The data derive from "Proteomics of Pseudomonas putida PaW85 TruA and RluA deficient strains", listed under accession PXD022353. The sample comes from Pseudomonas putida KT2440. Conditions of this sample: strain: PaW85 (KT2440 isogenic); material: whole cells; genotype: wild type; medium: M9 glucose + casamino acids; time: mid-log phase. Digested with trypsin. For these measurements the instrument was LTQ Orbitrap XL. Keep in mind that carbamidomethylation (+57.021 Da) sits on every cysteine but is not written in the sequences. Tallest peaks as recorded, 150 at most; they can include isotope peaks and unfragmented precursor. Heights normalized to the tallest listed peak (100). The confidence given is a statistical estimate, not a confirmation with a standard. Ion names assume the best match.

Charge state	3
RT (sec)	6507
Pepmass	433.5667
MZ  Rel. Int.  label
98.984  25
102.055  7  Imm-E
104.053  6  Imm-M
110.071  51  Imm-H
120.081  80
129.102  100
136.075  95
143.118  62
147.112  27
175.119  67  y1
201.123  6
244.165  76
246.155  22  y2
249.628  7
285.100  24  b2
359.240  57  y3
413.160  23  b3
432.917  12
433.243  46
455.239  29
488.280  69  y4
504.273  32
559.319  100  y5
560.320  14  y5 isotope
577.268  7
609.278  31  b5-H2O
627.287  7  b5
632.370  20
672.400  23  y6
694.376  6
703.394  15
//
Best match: M[Oxidation]HQLTLAEIAR
Probability correct: 0.99
Mods: oxidation on M1 | Precursor error: -2.3 ppm | Bond coverage: 8 of 10 | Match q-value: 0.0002 | From protein: Glutamyl-tRNA(Gln) amidotransferase subunit A (gatA, Q88PB9) | Protein's organism: Pseudomonas putida | Measured neutral mass: 1297.678 Da | Order not shown by the fragments: M1-H2, L4-T5